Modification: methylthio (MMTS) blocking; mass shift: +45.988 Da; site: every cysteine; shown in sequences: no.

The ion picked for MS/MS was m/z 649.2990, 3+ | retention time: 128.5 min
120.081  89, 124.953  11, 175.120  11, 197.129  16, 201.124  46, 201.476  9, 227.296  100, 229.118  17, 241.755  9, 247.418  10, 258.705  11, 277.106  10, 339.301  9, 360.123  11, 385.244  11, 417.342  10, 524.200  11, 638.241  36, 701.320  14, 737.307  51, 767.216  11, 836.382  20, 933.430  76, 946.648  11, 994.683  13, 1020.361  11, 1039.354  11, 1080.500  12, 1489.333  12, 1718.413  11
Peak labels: 175.120 is y1 +R, 524.200 is y4 +EAC, 638.241 is y5 +N, 737.307 is y6 +V, 836.382 is y7 +V, 933.430 is y8 +P, 1080.500 is y9 +F, 229.118 is b2 +DI, 701.320 is b6-H2O, 201.124 is a2, 197.129 is internal-PV, 120.081 is imm F
What it could be:
- DIIEM[+15.9949]TFFPVVNEACR	0.99
PTMs: oxidation on M5
Precursor mass error: -1.6 ppm
Explained intensity: 59%
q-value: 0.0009

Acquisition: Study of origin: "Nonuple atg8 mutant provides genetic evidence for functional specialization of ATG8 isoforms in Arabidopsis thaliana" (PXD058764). This sample is of Arabidopsis thaliana origin. Sample details: strain: Col-0; material: seedlings, 7-day-old; extract: streptavidin pull-down of biotinylated proteins, on-bead trypsin digest. Proteins were cut into peptides with trypsin. Precursors were fragmented using HCD; instrument: Orbitrap Exploris 480.